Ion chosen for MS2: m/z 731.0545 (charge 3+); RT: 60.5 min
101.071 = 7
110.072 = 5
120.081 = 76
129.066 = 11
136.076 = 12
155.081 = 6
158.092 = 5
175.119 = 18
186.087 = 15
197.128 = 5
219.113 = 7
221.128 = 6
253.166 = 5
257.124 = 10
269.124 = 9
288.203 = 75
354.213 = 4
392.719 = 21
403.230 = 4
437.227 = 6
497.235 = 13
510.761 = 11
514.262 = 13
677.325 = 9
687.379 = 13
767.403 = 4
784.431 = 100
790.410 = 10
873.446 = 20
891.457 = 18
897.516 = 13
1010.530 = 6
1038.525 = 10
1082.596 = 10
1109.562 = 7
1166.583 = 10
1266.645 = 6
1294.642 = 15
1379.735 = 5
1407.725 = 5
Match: IREDYLTFAGQLPGNLDIR, probability 99%
Error: -0.8 ppm; Bond coverage: 13 of 18; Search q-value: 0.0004; Neutral mass: 2190.142 Da; Order taken from the database: I1-D4, G14-L16
Interpreted peaks:
imm Q	101.071
imm F	120.081
AG internal	129.066
imm Y	136.076
PG internal	155.081
y1-NH3	158.092
y1	175.119
GQ internal	186.087
FA internal	219.113
b2-NH3	253.166
AGQ internal	257.124
PGN internal	269.124
y2	288.203
y7(2+)	392.719
y3	403.230
b7-H2O(2+)	437.227
b4-NH3	497.235
b8-H2O(2+)	510.761
b4	514.262
b5	677.325
y6	687.379
y7-NH3	767.403
y7	784.431
b6	790.410
b7-H2O	873.446
b7	891.457
y8	897.516
a8	1010.530
b8	1038.525
y10	1082.596
b9	1109.562
b10	1166.583
a11	1266.645
b11	1294.642
a12	1379.735
b12	1407.725

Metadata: Material from Escherichia coli was analysed. Conditions of this sample: strain: K-12 BW25113; material: cell lysate (soluble high molecular weight proteome); treatment: crosslinked with disuccinimidyl suberate; extract: SEC fractions pooled, SCX and hSAX fractionation; fraction: SCX 18, hSAX 10. Proteolysis was carried out with trypsin. Analysis was carried out on Q Exactive.